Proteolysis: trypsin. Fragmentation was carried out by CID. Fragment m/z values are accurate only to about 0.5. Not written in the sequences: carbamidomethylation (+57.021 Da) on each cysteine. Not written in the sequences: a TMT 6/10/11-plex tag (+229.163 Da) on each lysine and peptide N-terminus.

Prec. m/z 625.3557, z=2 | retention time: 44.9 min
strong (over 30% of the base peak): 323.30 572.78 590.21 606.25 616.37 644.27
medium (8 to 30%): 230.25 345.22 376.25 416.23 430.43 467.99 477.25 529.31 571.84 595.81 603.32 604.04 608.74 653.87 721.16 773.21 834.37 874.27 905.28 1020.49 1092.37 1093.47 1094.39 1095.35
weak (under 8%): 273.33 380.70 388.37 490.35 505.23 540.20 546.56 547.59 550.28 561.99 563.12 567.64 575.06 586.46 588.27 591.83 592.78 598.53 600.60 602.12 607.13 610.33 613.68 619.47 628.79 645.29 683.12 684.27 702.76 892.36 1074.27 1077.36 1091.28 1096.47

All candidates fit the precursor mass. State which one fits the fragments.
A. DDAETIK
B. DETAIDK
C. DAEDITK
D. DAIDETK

Option D: DAIDETK.

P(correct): 0.99
Fragment assignments: 345.22 = b(1), 376.25 = y(1), 416.23 = b(2), 477.25 = y(2), 529.31 = b(3), 588.27 = y(3)-H2O, 606.25 = y(3), 607.13 = y(3)+i, 616.37 = prec-H2O^2, 644.27 = b(4), 645.29 = b(4)+i, 721.16 = y(4), 773.21 = b(5), 834.37 = y(5), 874.27 = b(6), 905.28 = y(6)